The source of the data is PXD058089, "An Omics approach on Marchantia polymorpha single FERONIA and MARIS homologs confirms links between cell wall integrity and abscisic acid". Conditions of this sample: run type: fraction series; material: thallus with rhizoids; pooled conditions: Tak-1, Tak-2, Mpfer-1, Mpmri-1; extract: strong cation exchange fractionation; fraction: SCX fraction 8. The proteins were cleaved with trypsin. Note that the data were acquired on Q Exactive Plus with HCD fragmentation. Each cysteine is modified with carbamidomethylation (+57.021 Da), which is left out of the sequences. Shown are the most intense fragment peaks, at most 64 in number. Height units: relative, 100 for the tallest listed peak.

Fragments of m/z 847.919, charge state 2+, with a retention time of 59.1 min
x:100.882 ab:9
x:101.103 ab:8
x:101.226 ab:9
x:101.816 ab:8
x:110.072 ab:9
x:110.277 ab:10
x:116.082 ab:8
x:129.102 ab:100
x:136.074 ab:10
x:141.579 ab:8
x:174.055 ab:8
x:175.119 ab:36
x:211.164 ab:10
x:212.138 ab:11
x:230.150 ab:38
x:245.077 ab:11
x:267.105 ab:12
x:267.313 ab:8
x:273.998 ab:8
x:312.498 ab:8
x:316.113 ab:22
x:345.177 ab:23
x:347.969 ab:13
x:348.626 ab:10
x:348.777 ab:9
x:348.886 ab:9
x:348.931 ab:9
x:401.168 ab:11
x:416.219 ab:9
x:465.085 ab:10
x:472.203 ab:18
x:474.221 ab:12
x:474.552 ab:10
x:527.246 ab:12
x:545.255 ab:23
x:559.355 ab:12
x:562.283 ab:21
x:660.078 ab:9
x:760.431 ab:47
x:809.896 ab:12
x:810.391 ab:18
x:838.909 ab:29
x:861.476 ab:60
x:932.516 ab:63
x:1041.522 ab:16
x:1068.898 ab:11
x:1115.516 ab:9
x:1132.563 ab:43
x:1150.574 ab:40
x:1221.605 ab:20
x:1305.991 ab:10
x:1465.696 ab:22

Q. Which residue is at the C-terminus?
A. Arginine, symbol R.

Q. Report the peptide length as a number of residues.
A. Length: 16 residues.

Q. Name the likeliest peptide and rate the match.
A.
* TKDEAW(diox)ATGGSGTLLR 0.90

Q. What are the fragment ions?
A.
175.119 → y1
559.355 → y5
760.431 → y8
861.476 → y9
932.516 → y10
1150.574 → y11
1221.605 → y12
1465.696 → y14
230.150 → b2
345.177 → b3
474.221 → b4
545.255 → b5
1132.563 → y11-H2O
212.138 → b2-H2O
527.246 → b5-H2O
838.909 → prec-H2O++
245.077 → int DE
316.113 → int DEA

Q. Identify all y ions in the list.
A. y1, y5, y8, y9, y10, y11, y12 and y14.

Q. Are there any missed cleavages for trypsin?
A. Yes, 1; the enzyme did not cut after K2.